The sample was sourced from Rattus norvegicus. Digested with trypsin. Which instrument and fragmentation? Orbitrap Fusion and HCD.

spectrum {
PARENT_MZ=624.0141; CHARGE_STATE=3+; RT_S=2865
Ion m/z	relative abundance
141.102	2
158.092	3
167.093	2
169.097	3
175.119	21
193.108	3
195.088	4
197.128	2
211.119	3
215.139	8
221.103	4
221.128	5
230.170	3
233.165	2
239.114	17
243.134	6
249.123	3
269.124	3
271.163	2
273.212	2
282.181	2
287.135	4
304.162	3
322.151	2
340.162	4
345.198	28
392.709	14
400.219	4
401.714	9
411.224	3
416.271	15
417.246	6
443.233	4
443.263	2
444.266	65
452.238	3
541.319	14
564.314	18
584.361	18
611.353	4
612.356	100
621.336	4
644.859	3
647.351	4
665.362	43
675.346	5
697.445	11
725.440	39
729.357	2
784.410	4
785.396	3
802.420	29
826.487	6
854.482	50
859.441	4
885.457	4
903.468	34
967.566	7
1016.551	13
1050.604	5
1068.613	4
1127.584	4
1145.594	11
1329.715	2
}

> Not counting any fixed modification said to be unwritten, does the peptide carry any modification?
Yes: a TMT 6/10/11-plex tag on the N-terminus.

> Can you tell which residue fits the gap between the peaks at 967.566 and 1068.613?
Gap: 101.047 | Match: threonine (T) | Residue mass: 101.048

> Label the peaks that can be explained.
612.356 b4+, 444.266 b2+, 854.482 b6+, 665.362 y5+, 725.440 b5+, 903.468 y7+, 802.420 y6+, 345.198 b1+, 175.119 y1+, 584.361 a4+, 564.314 y4+, 239.114 int TH, 416.271 a2+, 392.709 y6-H2O++, 541.319 b3+, 1016.551 y8+, 1145.594 y9+, 697.445 a5+, 401.714 y6++, 215.139 int IT, 967.566 b7+, 243.134 int IE, 826.487 a6+, 417.246 y3+, 221.128 int TF-CO, 1050.604 b8-H2O+, 400.219 y3-NH3+, 287.135 y2-NH3+, 443.233 y7-H2O++, 885.457 y7-H2O+, 340.162 int THT, 784.410 y6-H2O+, 647.351 y5-H2O+, 1068.613 b8+, 1127.584 y9-H2O+, 621.336 y10-NH3++, 221.103 int TH-H2O, 411.224 int PAIE, 169.097 int PA, 644.859 b10-H2O++, 230.170 cleaved tag, 249.123 int TF, 304.162 y2+, 211.119 int TH-CO, 785.396 y6-NH3+, 158.092 y1-NH3+, 452.238 y7++, 322.151 int THT-H2O, 282.181 int PAI, 1329.715 y11+, 197.128 int VP, 141.102 int PA-CO

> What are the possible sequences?
[+229.1629]-DVPAIEITHTFLER, probability 0.99

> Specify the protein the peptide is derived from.
Amine oxidase [flavin-containing] A (Maoa, P21396), residues 480 to 493.

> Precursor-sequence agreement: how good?
Theoretical m/z 624.0139; mass error +0.3 ppm.

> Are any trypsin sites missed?
Count: 0.